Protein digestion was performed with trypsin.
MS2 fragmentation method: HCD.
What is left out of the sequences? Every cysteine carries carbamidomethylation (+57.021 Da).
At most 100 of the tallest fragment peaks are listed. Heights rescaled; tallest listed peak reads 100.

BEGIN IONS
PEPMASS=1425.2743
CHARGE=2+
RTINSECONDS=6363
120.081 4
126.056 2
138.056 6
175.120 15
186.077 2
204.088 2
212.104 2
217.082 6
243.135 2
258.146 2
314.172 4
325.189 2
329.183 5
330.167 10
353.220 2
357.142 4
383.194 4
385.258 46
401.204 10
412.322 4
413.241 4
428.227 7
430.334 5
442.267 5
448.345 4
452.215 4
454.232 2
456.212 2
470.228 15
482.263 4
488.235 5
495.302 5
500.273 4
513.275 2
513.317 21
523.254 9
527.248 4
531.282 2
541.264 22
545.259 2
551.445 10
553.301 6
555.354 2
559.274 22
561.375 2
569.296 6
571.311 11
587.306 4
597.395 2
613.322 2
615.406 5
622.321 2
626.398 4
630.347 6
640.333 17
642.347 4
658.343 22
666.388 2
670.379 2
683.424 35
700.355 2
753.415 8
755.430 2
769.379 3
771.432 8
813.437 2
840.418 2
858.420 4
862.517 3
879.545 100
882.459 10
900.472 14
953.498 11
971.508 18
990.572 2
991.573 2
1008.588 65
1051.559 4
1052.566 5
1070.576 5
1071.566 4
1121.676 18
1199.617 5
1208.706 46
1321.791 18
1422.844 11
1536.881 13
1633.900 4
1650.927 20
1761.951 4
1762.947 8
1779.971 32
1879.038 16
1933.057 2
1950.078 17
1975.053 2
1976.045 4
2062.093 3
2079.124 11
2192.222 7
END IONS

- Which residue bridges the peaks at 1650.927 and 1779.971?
  The spacing comes out at 129.044. That corresponds to glutamate (E), residue mass 129.043.

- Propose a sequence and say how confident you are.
  SELASAVLEAVENNTLSIEPVGLQPIR
Probability correct: 90%

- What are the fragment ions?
  y8 (879.545) | y9 (1008.588) | y11 (1208.706) | y3 (385.258) | y6 (683.424) | y16 (1779.971) | b7 (658.343) | b6-H2O (541.264) | b6 (559.274) | y4 (513.317) | y15 (1650.927) | y12 (1321.791) | y10 (1121.676) | b10 (971.508) | y18 (1950.078) | b7-H2O (640.333) | y17 (1879.038) | y1 (175.120) | b5-H2O (470.228) | b9 (900.472) | y14 (1536.881) | y13 (1422.844) | b10-H2O (953.498) | y19 (2079.124) | b3 (330.167) | b4 (401.204) | b9-H2O (882.459) | y16-NH3 (1762.947) | b8 (771.432) | b8-H2O (753.415) | b2 (217.082) | a7 (630.347) | b11-H2O (1052.566) | b12 (1199.617) | b5 (488.235) | int. NTL (329.183) | b11 (1070.576) | y5 (626.398) | int. AVLE (413.241) | y15-NH3 (1633.900) | int. ELA (314.172) | b4-H2O (383.194) | y16-H2O (1761.951) | y19-NH3 (2062.093) | y8-NH3 (862.517) | y9-H2O isotope (991.573) | int. SAV (258.146) | int. EL (243.135) | y18-NH3 (1933.057) | a6 (531.282) | y9-H2O (990.572)

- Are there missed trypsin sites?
  No missed sites.

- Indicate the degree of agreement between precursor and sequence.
  Computed m/z 1425.2664, giving +5.6 ppm error.